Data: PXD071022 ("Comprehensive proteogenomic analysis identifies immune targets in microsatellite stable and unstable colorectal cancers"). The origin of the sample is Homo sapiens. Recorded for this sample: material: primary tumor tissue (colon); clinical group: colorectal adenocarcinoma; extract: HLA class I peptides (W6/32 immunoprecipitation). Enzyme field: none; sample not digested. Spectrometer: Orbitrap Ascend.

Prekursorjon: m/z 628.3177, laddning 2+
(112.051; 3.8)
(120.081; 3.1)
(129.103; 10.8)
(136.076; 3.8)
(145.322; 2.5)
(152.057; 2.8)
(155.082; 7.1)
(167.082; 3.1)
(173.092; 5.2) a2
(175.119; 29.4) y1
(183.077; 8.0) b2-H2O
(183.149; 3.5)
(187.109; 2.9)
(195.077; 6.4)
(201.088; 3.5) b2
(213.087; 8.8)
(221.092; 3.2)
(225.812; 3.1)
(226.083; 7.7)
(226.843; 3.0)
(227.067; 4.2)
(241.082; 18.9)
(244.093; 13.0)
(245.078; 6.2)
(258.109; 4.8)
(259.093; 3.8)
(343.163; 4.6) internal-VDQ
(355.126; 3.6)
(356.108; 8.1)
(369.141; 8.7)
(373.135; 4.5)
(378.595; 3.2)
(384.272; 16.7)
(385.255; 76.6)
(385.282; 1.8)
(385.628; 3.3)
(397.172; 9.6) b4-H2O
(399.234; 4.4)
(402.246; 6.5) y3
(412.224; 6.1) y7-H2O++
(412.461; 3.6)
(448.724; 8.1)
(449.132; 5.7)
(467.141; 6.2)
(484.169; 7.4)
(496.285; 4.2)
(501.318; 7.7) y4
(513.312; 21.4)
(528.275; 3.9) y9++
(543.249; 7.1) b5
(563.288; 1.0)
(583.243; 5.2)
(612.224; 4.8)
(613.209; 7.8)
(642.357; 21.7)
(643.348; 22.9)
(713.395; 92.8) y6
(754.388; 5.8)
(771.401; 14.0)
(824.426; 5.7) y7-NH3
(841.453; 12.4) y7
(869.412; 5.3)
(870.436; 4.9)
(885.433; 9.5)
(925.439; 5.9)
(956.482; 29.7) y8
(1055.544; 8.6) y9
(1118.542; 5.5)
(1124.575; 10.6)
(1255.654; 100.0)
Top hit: EAVDQPDVVQR - almost certain, 99%
Modified residues: none; Monoisotopic mass: 1254.6204 Da; Error: +0.3 ppm; Intensity explained: 31%; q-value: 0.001; Protein: Brefeldin A-inhibited guanine nucleotide-exchange protein 3 (ARFGEF3, Q5TH69); Taxon: Homo sapiens; Precursor neutral mass: 1254.621 Da